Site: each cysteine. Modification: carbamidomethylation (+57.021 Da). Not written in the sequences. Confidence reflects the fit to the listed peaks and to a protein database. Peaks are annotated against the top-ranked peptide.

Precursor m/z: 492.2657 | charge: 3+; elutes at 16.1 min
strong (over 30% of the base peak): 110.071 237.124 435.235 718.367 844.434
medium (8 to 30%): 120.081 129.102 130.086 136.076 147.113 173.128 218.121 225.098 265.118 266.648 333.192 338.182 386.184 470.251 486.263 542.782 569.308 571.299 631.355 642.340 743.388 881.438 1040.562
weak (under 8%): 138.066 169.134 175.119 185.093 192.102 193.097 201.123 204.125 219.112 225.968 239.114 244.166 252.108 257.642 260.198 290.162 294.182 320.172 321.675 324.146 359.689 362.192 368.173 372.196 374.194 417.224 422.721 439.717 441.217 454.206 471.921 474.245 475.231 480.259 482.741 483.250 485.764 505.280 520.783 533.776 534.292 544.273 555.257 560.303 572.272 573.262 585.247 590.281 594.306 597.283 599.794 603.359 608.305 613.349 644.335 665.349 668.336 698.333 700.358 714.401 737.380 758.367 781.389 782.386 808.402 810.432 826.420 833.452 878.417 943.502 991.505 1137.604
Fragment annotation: [(147.113, "y1 +K"), (260.198, "y2 +L"), (505.280, "y4 +NM"), (642.340, "y5 +H"), (321.675, "y5++"), (743.388, "y6 +T"), (372.196, "y6++"), (844.434, "y7 +T"), (422.721, "y7++"), (943.502, "y8 +V"), (1040.562, "y9 +P"), (520.783, "y9++"), (1137.604, "y10 +P"), (569.308, "y10++"), (225.098, "b2 +HS"), (338.182, "b3 +L"), (435.235, "b4 +P"), (218.121, "b4++"), (266.648, "b5++ +P"), (631.355, "b6 +V"), (833.452, "b8 +TT"), (485.764, "b9++ +H"), (542.782, "b10++ +N"), (608.305, "b11++ +M"), (129.102, "y1-H2O"), (130.086, "y1-NH3"), (826.420, "y7-H2O"), (560.303, "y10-H2O++"), (320.172, "b3-H2O"), (257.642, "b5-H2O++"), (613.349, "b6-H2O"), (714.401, "b7-H2O"), (533.776, "b10-H2O++"), (599.794, "b11-NH3++"), (603.359, "a6"), (486.263, "precursor-H2O+++"), (173.128, "internal-SL-CO"), (201.123, "internal-SL"), (239.114, "internal-TH"), (252.108, "internal-HN"), (294.182, "internal-PPV"), (454.206, "internal-TTHN"), (110.071, "imm(H)")]
Candidates, best first: {"HSLPPVTTHNMLK": "near certain"}
Calculated monoisotopic mass: 1473.7762 Da; Mass error: -0.6 ppm; Backbone bonds with an ion: 11 of 12; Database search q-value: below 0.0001; Neutral mass: 1473.775 Da

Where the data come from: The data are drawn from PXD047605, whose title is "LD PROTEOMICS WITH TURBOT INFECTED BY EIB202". Species of origin: Scophthalmus maximus. Recorded for this sample: material: liver lipid droplets; time: 48 hours post-injection; treatment: PBS injection (control). The sample was digested using trypsin. The fragmentation method was HCD, and the measurements were made on Q Exactive HF.